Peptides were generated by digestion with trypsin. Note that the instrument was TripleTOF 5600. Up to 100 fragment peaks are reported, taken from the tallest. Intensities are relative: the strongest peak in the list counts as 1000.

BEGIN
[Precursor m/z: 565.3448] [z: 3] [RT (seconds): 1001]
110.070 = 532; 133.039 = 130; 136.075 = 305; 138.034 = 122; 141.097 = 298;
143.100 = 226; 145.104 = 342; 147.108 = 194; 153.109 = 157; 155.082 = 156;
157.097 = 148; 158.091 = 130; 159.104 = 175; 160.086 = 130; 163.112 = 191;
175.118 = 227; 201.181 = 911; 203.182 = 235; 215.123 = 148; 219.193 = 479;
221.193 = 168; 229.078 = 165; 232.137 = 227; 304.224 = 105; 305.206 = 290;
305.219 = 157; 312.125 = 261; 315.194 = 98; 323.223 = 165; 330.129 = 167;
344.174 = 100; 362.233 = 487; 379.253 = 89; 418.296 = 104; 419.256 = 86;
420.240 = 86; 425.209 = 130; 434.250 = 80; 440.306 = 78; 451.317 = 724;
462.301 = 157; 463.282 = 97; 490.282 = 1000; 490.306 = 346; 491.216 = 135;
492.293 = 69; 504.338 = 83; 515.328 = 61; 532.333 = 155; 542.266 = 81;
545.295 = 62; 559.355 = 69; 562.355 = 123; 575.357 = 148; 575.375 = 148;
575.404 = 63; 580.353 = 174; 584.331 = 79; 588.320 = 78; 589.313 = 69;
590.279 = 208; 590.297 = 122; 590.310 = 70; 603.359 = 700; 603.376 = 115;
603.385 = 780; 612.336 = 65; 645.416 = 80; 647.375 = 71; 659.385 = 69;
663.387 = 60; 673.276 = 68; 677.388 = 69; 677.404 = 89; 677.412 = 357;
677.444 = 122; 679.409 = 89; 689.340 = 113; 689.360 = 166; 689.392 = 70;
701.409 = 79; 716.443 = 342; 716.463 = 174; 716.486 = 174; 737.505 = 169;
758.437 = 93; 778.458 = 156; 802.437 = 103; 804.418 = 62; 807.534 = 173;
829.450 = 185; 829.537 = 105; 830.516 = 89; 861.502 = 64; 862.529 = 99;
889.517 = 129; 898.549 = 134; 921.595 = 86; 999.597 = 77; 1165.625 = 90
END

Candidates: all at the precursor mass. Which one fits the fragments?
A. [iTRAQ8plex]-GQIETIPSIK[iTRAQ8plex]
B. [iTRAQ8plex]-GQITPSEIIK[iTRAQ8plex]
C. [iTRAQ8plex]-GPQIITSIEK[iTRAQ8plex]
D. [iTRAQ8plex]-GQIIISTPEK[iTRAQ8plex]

D

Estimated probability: 99%
What each peak is:
362.233	b1
451.317	y1
462.301	a2
562.355	y2-H2O
575.375	a3
580.353	y2
603.376	b3
677.412	y3
716.463	b4
778.458	y4
829.537	b5